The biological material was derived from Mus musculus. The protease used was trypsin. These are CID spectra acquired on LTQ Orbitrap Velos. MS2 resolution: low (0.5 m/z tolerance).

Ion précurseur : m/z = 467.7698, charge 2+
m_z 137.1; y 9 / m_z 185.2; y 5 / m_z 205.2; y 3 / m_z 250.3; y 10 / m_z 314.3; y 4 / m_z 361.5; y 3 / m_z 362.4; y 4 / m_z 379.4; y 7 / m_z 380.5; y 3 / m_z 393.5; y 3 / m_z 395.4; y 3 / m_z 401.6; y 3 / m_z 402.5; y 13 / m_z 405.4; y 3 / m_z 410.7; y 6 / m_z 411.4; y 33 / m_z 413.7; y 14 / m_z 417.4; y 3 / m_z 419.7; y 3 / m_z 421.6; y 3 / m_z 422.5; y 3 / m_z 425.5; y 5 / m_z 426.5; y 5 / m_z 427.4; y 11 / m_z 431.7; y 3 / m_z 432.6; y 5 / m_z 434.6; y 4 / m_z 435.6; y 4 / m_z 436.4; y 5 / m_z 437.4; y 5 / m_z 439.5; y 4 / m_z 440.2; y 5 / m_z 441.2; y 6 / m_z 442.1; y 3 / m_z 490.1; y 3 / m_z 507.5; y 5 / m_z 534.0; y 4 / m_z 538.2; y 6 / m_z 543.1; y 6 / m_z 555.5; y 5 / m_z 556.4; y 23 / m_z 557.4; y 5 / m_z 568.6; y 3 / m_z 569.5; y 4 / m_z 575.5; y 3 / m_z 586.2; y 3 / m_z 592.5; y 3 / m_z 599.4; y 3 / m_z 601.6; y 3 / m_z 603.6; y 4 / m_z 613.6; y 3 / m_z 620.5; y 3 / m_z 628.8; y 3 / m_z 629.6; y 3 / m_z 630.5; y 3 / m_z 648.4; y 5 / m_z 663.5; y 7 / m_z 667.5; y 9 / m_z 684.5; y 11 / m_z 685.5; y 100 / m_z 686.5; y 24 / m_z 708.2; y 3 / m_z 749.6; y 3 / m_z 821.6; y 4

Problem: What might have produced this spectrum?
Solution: LK[Label:13C(6)15N(2)]EEIER[Label:13C(6)15N(4)]
Conf.: 0.99

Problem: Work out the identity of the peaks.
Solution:
185.2	y1
250.3	b2
314.3	y2
362.4	b3-NH3
379.4	b3
402.5	y6-H2O(2+)
411.4	y6(2+)
427.4	y3
556.4	y4
557.4	y4+i
667.5	y5-H2O
685.5	y5
686.5	y5+i
821.6	y6

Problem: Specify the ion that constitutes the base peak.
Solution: That's y5 at m/z 685.5, in other words the last 5 residues (EEIER), charge 1+.

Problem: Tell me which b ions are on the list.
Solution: b2 and b3.